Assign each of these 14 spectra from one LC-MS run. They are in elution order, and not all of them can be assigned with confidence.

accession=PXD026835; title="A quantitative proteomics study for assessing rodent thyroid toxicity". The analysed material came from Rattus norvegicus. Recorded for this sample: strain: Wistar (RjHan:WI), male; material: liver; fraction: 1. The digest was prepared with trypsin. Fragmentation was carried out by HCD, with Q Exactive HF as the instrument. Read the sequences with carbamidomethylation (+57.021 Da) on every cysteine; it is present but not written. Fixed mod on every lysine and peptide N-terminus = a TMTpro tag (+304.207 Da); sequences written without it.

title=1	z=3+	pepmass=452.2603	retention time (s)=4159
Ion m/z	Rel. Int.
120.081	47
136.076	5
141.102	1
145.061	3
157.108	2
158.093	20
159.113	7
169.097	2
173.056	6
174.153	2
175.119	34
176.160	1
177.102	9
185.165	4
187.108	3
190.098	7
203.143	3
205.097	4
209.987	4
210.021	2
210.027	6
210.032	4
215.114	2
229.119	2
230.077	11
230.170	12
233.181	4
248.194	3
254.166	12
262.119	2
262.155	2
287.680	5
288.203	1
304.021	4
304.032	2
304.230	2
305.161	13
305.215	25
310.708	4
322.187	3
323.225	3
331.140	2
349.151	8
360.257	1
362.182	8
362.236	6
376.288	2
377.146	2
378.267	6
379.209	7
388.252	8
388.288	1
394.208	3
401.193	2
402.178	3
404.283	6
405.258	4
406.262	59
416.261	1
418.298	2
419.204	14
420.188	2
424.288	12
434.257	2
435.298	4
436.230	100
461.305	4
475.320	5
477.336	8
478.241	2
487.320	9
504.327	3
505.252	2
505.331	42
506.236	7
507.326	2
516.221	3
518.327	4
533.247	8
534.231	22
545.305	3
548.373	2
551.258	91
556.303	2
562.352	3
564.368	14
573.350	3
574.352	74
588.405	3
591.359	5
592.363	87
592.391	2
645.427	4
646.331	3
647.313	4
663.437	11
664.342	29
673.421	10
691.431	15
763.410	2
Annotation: y1 +R = 175.119 | y2 +F = 322.187 | y3 +G = 379.209 | y4 +G = 436.230 | y5 +N[Deamidated] = 551.258 | y6 +L = 664.342 | y7 +V = 763.410 | b1 +T = 406.262 | b2 +V = 505.331 | b3 +S = 592.363 | b4 +V = 691.431 | y1-H2O = 157.108 | y1-NH3 = 158.093 | y2-NH3 = 305.161 | y3-NH3 = 362.182 | y4-NH3 = 419.204 | y5-NH3 = 534.231 | y6-NH3 = 647.313 | b2-H2O = 487.320 | b3-H2O = 574.352 | b4-H2O = 673.421 | a1 = 378.267 | a2 = 477.336 | a3 = 564.368 | a4 = 663.437 | internal N[Deamidated]G-CO = 145.061 | internal VS-CO = 159.113 | internal VS-H2O = 169.097 | internal N[Deamidated]G = 173.056 | internal GF-CO = 177.102 | internal VS = 187.108 | internal GF = 205.097 | internal LN[Deamidated] = 229.119 | internal N[Deamidated]GG = 230.077 | internal GGF = 262.119 | internal N[Deamidated]GGF = 377.146 | imm(F) = 120.081 | whole tag = 305.215
Peptide: TVSVLN[Deamidated]GGFR
Assignment confidence: 0.99
Neutral mass: 1353.759 Da
Stretches of unproven order: none

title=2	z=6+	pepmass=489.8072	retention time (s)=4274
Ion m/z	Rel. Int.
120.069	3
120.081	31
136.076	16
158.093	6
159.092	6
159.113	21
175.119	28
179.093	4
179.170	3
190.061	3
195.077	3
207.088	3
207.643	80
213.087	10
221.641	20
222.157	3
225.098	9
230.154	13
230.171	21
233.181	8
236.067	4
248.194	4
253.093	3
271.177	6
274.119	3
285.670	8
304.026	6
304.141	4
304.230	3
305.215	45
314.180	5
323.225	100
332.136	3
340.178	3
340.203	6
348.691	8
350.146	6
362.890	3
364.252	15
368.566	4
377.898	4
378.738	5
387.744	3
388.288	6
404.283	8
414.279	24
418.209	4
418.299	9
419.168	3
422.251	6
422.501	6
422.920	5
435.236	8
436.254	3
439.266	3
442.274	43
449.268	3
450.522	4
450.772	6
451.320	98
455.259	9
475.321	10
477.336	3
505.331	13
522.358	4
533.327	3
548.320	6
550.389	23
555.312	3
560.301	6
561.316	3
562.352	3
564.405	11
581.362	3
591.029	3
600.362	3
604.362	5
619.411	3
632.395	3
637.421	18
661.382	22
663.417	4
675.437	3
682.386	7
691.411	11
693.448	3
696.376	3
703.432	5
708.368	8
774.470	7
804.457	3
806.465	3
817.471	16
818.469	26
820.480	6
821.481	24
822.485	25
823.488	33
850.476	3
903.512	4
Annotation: no ion series assigned
Peptide: no reliable match
Neutral mass: 2932.800 Da

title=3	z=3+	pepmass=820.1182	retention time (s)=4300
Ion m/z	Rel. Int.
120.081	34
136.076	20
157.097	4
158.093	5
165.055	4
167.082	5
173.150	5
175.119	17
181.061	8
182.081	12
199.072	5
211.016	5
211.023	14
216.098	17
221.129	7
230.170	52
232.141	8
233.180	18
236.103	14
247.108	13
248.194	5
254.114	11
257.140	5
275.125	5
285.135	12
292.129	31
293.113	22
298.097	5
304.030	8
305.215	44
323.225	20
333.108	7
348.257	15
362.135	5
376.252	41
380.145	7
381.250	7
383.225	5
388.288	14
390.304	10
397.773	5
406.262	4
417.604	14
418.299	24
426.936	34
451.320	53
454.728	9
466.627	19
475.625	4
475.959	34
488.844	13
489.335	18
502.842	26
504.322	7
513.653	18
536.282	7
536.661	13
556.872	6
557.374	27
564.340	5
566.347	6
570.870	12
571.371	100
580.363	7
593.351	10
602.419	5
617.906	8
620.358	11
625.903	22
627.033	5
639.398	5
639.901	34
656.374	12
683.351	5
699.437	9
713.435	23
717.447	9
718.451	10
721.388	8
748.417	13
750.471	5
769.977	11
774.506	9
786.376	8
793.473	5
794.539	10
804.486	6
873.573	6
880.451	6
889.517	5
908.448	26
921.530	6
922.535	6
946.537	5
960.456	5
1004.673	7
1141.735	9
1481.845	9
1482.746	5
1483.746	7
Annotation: y1 +Y = 182.081 | b2 +GK = 794.539 | b2(2+) = 397.773 | b4 +PI = 1004.673 | b4(2+) = 502.842 | b5 +H = 1141.735 | b5(2+) = 571.371 | b6(2+) +H = 639.901 | b7(2+) +F = 713.435 | b8(2+) +I = 769.977 | y2-H2O = 292.129 | y2-NH3 = 293.113 | y3-NH3 = 380.145 | b3-H2O = 873.573 | b9-H2O(2+) = 804.486 | imm(F) = 120.081 | imm(Y) = 136.076 | whole tag = 305.215
Peptide: GKPIHHFISTSTFSQY
Assignment confidence: 0.85
Neutral mass: 2457.333 Da
Specificity: one end was not made by the enzyme
Stretches of unproven order: G1-K2, P3-I4, S9-Q15

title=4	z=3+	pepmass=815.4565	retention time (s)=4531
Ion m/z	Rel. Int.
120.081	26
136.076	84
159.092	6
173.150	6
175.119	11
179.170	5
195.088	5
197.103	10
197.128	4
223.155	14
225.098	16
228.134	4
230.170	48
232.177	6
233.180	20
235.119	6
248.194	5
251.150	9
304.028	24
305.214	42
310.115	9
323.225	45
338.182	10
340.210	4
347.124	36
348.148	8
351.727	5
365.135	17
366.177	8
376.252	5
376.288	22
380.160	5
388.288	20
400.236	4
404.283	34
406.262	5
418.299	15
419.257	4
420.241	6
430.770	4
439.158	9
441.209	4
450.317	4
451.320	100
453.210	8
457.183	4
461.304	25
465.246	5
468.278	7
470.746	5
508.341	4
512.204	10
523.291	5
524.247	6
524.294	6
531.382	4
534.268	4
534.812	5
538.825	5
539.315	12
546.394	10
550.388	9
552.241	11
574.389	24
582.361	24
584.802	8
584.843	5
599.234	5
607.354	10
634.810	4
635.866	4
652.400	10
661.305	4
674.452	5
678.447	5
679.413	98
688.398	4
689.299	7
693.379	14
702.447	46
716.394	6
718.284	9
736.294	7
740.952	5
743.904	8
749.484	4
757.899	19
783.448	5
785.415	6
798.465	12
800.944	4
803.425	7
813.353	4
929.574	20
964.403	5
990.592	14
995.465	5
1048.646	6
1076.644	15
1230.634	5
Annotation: y1 +K = 451.320 | y2 +M = 582.361 | y3 +P = 679.413 | y3(2+) = 340.210 | b1 +V = 404.283 | b2 +G = 461.304 | b3 +L = 574.389 | b4 +Q = 702.447 | b6 +IN = 929.574 | b7 +F = 1076.644 | b8(2+) +H = 607.354 | b9(2+) +G = 635.866 | b10(2+) +D = 693.379 | b11(2+) +E = 757.899 | y4-H2O = 798.465 | a1 = 376.288 | a3 = 546.394 | a4 = 674.452 | a7 = 1048.646 | internal HGD = 310.115 | internal HGDE = 439.158 | internal FHGD = 457.183 | imm(F) = 120.081 | whole tag = 305.214
Peptide: VGLQINFHGDELHPMK isolated at M+1
Assignment confidence: 0.99
Neutral mass: 2443.348 Da (M+1 peak)
Stretches of unproven order: I5-N6, L12-H13

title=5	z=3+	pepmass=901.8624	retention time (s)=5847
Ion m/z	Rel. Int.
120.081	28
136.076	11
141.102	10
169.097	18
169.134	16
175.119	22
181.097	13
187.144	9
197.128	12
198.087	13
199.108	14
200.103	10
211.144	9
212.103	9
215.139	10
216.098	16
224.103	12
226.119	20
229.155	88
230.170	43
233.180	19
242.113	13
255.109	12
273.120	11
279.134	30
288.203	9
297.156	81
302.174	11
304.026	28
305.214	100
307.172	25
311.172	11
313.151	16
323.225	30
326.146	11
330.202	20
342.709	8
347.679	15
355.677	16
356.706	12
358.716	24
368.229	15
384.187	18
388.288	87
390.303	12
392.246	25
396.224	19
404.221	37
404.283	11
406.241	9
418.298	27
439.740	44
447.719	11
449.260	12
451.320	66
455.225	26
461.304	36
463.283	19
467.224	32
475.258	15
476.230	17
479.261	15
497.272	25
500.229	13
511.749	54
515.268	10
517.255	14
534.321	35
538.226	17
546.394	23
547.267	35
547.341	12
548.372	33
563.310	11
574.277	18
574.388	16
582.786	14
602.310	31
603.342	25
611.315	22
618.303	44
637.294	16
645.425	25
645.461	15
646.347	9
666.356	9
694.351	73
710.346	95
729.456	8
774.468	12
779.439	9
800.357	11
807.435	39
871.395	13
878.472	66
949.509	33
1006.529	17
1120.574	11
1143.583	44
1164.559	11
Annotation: y2 +PL = 229.155 | y3 +T = 330.202 | b1 +S = 392.246 | b2 +A = 463.283 | b3 +A = 534.321 | b4 +C = 694.351 | b5 +L = 807.435 | b6 +A = 878.472 | b7 +A = 949.509 | b8 +G = 1006.529 | b9 +N = 1120.574 | y2-H2O = 211.144 | a4 = 666.356 | a5 = 779.439 | whole tag = 305.214
Peptide: SAACLAAGNTLVLKPAQVTPL
Assignment confidence: 0.99
Neutral mass: 2702.565 Da
Specificity: one end was not made by the enzyme
Stretches of unproven order: T10-V18, P20-L21

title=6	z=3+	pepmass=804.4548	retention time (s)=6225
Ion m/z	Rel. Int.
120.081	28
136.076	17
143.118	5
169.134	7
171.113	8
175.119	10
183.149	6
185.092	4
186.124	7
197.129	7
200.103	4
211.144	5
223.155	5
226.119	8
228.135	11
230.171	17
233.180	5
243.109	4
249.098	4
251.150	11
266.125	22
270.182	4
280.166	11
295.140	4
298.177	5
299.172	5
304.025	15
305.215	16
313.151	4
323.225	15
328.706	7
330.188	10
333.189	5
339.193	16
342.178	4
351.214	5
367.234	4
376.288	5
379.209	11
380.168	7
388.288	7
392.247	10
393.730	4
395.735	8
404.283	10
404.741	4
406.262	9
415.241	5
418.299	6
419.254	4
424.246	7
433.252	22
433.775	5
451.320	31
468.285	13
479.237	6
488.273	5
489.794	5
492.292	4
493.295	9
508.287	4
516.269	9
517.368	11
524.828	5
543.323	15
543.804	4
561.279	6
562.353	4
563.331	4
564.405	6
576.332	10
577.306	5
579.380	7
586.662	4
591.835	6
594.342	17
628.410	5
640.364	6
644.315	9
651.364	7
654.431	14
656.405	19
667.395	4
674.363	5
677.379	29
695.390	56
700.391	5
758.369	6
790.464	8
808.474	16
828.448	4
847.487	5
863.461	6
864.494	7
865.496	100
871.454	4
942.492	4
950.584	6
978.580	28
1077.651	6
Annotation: y5 = 644.315 | b1 +S = 392.247 | b2 +T = 493.295 | b3 +T = 594.342 | b4 +T = 695.390 | b5 +I = 808.474 | b6 +G = 865.496 | b7 +L = 978.580 | b8 +V = 1077.651 | b3-H2O = 576.332 | b4-H2O = 677.379 | b5-H2O = 790.464 | b6-H2O = 847.487 | a4 = 667.395 | a7 = 950.584 | internal GAH = 266.125 | internal GLV = 270.182 | internal VQA = 299.172 | internal QNV = 342.178 | internal LHQ = 379.209 | internal HQN = 380.168 | internal HQNV = 479.237 | internal HLHQ = 516.269 | imm(F) = 120.081 | whole tag = 305.215
Peptide: STTTIGLVQALGAHLHQNVF
Assignment confidence: 0.99
Neutral mass: 2410.343 Da
Specificity: one end was not made by the enzyme
Stretches of unproven order: Q9-L15, H16-F20

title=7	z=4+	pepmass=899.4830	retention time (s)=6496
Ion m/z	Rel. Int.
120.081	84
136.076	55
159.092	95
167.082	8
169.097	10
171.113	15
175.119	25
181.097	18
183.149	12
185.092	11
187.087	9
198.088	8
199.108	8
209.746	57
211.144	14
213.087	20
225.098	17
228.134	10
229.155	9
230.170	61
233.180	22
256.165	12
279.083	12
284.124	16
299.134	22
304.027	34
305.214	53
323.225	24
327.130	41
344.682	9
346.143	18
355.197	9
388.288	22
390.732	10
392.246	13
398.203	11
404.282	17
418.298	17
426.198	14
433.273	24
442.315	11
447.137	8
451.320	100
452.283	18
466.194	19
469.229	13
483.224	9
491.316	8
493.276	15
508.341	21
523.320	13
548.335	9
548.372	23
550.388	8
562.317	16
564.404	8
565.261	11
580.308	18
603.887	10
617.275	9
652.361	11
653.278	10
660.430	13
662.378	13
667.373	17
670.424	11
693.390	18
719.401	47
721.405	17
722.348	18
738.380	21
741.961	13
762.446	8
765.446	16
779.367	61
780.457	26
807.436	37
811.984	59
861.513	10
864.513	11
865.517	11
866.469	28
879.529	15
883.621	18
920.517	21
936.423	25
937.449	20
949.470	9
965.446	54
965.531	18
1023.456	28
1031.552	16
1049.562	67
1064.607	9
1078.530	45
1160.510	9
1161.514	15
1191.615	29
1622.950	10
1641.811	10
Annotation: y1 +K = 451.320 | y2 +K = 883.621 | y2(2+) = 442.315 | y6(2+) = 670.424 | y9 +PAD = 1622.950 | y9(2+) = 811.984 | y10(2+) +V = 861.513 | b1 +Q = 433.273 | b2 +E = 562.317 | b3 +C = 722.348 | b4 +G = 779.367 | b5 +W = 965.446 | b6 +L = 1078.530 | b7 +L = 1191.615 | y3-NH3(2+) = 491.316 | a5 = 937.449 | internal PAD = 284.124 | imm(F) = 120.081 | imm(W) = 159.092 | whole tag = 305.214
Peptide: QECGWLLPTMM[Oxidation]GFVPADVELDKK isolated at M+2
Assignment confidence: 0.50
Other candidates: QECGWLLPTM[Oxidation]MGFVPADVELDKK isolated at M+2, probability 0.45
Too few site-determining ions to place the modification firmly.
Neutral mass: 3593.903 Da (M+2 peak)

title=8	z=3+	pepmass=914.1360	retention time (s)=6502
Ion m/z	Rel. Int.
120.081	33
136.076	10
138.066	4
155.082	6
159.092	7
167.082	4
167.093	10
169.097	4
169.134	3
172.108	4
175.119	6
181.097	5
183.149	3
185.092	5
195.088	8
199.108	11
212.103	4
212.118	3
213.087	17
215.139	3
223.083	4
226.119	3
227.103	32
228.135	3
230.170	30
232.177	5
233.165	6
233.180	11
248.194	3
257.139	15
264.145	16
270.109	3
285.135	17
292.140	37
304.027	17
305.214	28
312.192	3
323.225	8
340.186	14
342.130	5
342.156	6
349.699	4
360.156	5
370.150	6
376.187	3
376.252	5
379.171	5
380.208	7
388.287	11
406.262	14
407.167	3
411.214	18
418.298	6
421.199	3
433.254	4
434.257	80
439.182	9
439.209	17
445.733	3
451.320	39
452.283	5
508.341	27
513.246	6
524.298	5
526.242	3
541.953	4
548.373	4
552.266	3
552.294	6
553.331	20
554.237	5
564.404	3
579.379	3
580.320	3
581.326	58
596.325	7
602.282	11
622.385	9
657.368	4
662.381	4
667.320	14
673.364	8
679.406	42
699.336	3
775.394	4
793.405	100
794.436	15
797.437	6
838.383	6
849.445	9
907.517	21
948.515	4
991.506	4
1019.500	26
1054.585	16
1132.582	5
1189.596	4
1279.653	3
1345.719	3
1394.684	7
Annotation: y1 +K = 451.320 | y2 +G = 508.341 | y3 +N = 622.385 | y4 +G = 679.406 | y5 +D = 794.436 | y6 +L = 907.517 | y7 +F = 1054.585 | y8(2+) +H = 596.325 | y10 +PG = 1345.719 | y10(2+) = 673.364 | b1 +E = 434.257 | b2 +F = 581.326 | b4 +PD = 793.405 | b6 +PE = 1019.500 | b7 +I = 1132.582 | b8 +F = 1279.653 | b9 +D = 1394.684 | y4-NH3 = 662.381 | b4-H2O = 775.394 | a1 = 406.262 | a2 = 553.331 | a6 = 991.506 | internal PG = 155.082 | internal GH-CO = 167.093 | internal PD-CO = 185.092 | internal GH = 195.088 | internal PE-CO = 199.108 | internal PD = 213.087 | internal PE = 227.103 | internal HF-CO = 257.139 | internal DPG = 270.109 | internal HF = 285.135 | internal PGH = 292.140 | internal PEI = 340.186 | internal DPE = 342.130 | internal GHF = 342.156 | internal FPD = 360.156 | internal IFD = 376.187 | internal DPGH = 407.167 | internal PDPE = 439.182 | internal PGHF = 439.209 | internal HFLD = 513.246 | internal PDPEI = 552.266 | internal PGHFL = 552.294 | internal PEIFD = 602.282 | internal PGHFLD = 667.320 | internal PDPEIF = 699.336 | imm(F) = 120.081 | whole tag = 305.214
Peptide: EFPDPEIFDPGHFLDGNGK isolated at M+1
Assignment confidence: 0.99
Neutral mass: 2739.386 Da (M+1 peak)
Stretches of unproven order: P3-D4, P5-E6, P10-G11

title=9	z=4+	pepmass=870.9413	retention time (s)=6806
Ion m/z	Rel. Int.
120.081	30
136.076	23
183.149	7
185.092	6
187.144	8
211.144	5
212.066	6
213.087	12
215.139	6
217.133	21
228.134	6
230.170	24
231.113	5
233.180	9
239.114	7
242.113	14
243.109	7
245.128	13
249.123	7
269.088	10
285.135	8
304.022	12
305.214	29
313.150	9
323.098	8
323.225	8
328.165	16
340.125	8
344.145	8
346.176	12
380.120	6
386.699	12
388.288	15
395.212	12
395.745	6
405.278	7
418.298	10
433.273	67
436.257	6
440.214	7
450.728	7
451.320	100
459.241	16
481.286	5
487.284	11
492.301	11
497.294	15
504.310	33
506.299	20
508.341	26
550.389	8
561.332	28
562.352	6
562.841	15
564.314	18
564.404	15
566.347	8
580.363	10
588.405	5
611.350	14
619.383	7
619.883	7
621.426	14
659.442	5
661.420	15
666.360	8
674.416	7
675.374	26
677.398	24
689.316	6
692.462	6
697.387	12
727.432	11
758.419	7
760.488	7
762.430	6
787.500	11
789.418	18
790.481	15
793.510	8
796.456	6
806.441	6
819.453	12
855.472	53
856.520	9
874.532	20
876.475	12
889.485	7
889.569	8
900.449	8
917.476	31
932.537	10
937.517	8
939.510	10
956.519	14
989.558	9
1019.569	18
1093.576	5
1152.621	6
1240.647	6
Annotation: y1 +K = 451.320 | y2 +C = 611.350 | y3 +F = 758.419 | y4 +P = 855.472 | y5 +T = 956.519 | y6 +H = 1093.576 | y7 +F = 1240.647 | b1 +Q = 433.273 | b2 +A = 504.310 | b3 +G = 561.332 | b4 +N = 675.374 | b5 +N = 789.418 | b6 +Q = 917.476 | b2-NH3 = 487.284 | b6-NH3 = 900.449 | a1 = 405.278 | a6 = 889.485 | internal AGN = 243.109 | internal PFT-H2O = 328.165 | internal LDD = 344.145 | internal PFT = 346.176 | internal PFTLDD = 689.316 | imm(F) = 120.081 | imm(Y) = 136.076 | whole tag = 305.214
Peptide: QAGNNQPFTLDDVQYMIFHTPFCK isolated at M+1
Assignment confidence: 0.99
Neutral mass: 3479.736 Da (M+1 peak)
Stretches of unproven order: P7-I17

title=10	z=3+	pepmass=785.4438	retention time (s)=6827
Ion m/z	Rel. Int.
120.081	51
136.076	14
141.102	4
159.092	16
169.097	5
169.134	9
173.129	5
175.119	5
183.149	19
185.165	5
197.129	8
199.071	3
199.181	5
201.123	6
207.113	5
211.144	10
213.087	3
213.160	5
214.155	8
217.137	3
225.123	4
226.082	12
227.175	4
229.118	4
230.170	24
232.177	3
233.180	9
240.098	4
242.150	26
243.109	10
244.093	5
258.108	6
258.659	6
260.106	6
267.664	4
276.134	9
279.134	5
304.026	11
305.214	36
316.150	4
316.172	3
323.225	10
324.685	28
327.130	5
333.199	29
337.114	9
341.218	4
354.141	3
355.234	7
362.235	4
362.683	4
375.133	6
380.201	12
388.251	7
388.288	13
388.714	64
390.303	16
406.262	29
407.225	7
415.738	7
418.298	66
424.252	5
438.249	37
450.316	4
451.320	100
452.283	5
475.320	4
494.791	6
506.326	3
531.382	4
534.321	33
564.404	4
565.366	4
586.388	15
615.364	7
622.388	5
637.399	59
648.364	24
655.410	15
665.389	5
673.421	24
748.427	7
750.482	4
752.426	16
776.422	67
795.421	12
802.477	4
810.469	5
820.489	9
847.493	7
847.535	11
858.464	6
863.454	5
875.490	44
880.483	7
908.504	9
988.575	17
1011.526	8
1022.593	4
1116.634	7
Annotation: y1 +K = 451.320 | y2 +W = 637.399 | y3 +D = 752.426 | y4 +Q = 880.483 | y5 +M = 1011.526 | b1 +T = 406.262 | b2 +Q = 534.321 | b3 +N = 648.364 | b4 +Q = 776.422 | b5 +V = 875.490 | b6 +L = 988.575 | b7 +Q = 1116.634 | y4-NH3 = 863.454 | b5-NH3 = 858.464 | a2 = 506.326 | a4 = 748.427 | a5 = 847.493 | internal QVL = 341.218 | internal LQL = 355.234 | internal MQD = 375.133 | imm(W) = 159.092 | whole tag = 305.214
Peptide: TQNQVLQLIMQDWK isolated at M+1
Assignment confidence: 0.99
Neutral mass: 2353.310 Da (M+1 peak)
Stretches of unproven order: none

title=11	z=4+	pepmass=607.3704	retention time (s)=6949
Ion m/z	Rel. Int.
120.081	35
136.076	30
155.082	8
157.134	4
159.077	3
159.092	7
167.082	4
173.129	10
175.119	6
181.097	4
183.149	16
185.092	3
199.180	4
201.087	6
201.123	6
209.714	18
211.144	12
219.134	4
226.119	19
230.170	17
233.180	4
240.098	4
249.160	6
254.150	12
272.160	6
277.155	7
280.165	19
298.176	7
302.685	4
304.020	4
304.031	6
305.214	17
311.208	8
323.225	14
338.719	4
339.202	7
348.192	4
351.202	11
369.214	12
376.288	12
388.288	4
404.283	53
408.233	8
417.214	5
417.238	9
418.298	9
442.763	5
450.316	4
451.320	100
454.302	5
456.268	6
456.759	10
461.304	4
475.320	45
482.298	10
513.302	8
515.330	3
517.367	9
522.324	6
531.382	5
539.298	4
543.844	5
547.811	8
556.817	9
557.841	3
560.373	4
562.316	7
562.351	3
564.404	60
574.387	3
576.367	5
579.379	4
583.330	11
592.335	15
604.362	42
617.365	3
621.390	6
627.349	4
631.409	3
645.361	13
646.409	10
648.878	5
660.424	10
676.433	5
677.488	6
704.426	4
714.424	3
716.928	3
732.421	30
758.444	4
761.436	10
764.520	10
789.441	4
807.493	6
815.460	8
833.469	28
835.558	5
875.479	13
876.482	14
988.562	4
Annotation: y1 +K = 451.320 | y2 +I = 564.404 | y3 +L = 677.488 | y4 +S = 764.520 | y5 +A = 835.558 | b1 +V = 404.283 | b2 +A = 475.320 | b3 +E = 604.362 | b4 +Q = 732.421 | b5 +T = 833.469 | b5-H2O = 815.460 | a1 = 376.288 | a3 = 576.367 | a4 = 704.426 | internal SA = 159.077 | internal LS-CO = 173.129 | internal PL-CO = 183.149 | internal AE = 201.087 | internal LS = 201.123 | internal PL = 211.144 | internal LY-CO = 249.160 | internal LSA-H2O = 254.150 | internal LSA = 272.160 | internal LY = 277.155 | internal PLS-H2O = 280.165 | internal PLS = 298.176 | internal ALY = 348.192 | internal PLSA = 369.214 | internal PLSAL = 482.298 | internal PLSALY = 645.361 | imm(Y) = 136.076 | whole tag = 305.214
Peptide: VAEQTPLSALYLASLIK isolated at M+1
Assignment confidence: 0.99
Neutral mass: 2425.452 Da (M+1 peak)
Stretches of unproven order: P6-L12

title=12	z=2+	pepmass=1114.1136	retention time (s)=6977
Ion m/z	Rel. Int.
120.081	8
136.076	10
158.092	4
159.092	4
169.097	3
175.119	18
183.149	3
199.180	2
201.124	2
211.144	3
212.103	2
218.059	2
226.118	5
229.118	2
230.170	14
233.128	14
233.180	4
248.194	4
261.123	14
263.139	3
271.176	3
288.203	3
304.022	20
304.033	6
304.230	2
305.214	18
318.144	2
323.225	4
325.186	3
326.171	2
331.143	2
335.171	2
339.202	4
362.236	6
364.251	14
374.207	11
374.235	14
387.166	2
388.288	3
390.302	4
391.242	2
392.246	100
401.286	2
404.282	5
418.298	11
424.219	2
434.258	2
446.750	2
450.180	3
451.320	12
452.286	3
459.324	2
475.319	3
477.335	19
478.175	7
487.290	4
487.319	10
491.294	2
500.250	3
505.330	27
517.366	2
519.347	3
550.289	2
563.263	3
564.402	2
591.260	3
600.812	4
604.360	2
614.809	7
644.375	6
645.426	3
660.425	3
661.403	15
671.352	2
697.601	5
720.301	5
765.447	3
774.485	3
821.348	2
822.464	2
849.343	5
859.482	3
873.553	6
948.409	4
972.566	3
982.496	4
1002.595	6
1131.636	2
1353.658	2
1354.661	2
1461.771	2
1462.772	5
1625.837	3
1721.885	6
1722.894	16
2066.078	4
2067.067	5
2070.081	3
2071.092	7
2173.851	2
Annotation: y1 +R = 175.119 | y2 +I = 288.203 | y3 +L = 401.286 | y5 +PY = 661.403 | y6 +I = 774.485 | y7 +V = 873.553 | y8 +E = 1002.595 | y9 +E = 1131.636 | y12 +GCL = 1461.771 | y14 +PY = 1721.885 | b1 +S = 392.246 | b2 +I = 505.330 | b4 +PY = 765.447 | b5 +G = 822.464 | b6 +C = 982.496 | b9 +LEE = 1353.658 | y1-NH3 = 158.092 | y2-NH3 = 271.176 | y5-NH3 = 644.375 | b2-H2O = 487.319 | a1 = 364.251 | a2 = 477.335 | internal IP-CO = 183.149 | internal EV-CO = 201.124 | internal IP = 211.144 | internal GC = 218.059 | internal EV = 229.118 | internal PY-CO = 233.128 | internal PY = 261.123 | internal PYG = 318.144 | internal GCL = 331.143 | internal IPY = 374.207 | internal PYGC = 478.175 | internal IPYL = 487.290 | internal PYGCL = 591.260 | internal PYGCLE = 720.301 | imm(Y) = 136.076 | whole tag = 305.214 | b9 isotope = 1354.661 | y12 isotope = 1462.772 | y14 isotope = 1722.894
Peptide: SIPYGCLEEVIPYLIR isolated at M+1
Assignment confidence: 0.99
Neutral mass: 2226.213 Da (M+1 peak)
Stretches of unproven order: P3-Y4, P12-Y13

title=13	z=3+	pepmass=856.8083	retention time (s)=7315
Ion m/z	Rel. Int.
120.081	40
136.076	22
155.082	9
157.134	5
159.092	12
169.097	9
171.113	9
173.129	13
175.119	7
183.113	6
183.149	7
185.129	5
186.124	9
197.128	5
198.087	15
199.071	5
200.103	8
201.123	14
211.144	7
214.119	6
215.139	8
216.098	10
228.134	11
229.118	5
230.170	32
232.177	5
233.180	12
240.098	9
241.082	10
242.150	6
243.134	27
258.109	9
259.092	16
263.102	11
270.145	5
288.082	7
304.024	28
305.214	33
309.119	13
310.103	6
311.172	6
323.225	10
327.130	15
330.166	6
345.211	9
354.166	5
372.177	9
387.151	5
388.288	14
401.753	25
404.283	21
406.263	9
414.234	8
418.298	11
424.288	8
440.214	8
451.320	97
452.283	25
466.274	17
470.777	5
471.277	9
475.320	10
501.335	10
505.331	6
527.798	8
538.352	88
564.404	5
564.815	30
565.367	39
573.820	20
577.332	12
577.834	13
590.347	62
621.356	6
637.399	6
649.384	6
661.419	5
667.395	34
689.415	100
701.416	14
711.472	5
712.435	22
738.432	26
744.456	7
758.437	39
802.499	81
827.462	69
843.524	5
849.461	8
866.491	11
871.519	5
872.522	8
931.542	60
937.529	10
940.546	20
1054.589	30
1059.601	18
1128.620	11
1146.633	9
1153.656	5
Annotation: y1 +K = 451.320 | y2 +S = 538.352 | y3 +E = 667.395 | y4 +A = 738.432 | y5 +Q = 866.491 | y6 +A = 937.529 | b1 +V = 404.283 | b2 +A = 475.320 | b3 +D = 590.347 | b4 +V = 689.415 | b5 +L = 802.499 | b6 +E = 931.542 | b7 +Q = 1059.601 | b8 +S = 1146.633 | y3-H2O = 649.384 | y5-NH3 = 849.461 | b8-H2O = 1128.620 | a4 = 661.419 | internal SLE = 330.166 | internal LEE-H2O = 354.166 | internal LEE = 372.177 | whole tag = 305.214
Peptide: VADVLEQSLEELAQAESK isolated at M+1
Assignment confidence: 0.99
Neutral mass: 2567.403 Da (M+1 peak)
Stretches of unproven order: L9-L12

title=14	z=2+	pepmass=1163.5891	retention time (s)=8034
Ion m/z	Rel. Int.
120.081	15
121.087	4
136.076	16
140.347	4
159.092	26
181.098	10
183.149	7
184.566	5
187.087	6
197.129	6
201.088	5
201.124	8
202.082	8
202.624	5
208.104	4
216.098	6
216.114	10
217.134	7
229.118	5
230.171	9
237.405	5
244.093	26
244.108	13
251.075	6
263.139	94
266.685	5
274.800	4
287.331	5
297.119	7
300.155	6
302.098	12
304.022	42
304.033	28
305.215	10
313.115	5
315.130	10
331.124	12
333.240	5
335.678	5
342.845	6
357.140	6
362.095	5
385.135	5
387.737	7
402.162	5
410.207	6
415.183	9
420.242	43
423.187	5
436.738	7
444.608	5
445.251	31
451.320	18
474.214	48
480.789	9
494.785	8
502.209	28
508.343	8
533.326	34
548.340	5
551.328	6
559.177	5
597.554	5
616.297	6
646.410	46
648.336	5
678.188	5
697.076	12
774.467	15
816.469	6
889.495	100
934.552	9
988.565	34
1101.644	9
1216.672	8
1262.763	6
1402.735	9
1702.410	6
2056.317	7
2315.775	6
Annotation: y2 +PF = 263.139 | y3 +F = 410.207 | b1 +D = 420.242 | b2 +I = 533.326 | b3 +L = 646.410 | b4 +Q = 774.467 | b5 +D = 889.495 | b6 +V = 988.565 | b7 +L = 1101.644 | b8 +D = 1216.672 | b10 +AD = 1402.735 | internal NEA-H2O = 297.119 | internal LDA = 300.155 | internal DAD = 302.098 | internal SNE-H2O = 313.115 | internal NEA = 315.130 | internal SNE = 331.124 | internal SNEA = 402.162 | internal LDAD = 415.183 | imm(F) = 120.081 | whole tag = 305.215
Peptide: DILQDVLDADLSNEAFPF
Assignment confidence: 0.99
Neutral mass: 2325.164 Da
Specificity: one end was not made by the enzyme
Stretches of unproven order: A9-D10, L11-A15, P17-F18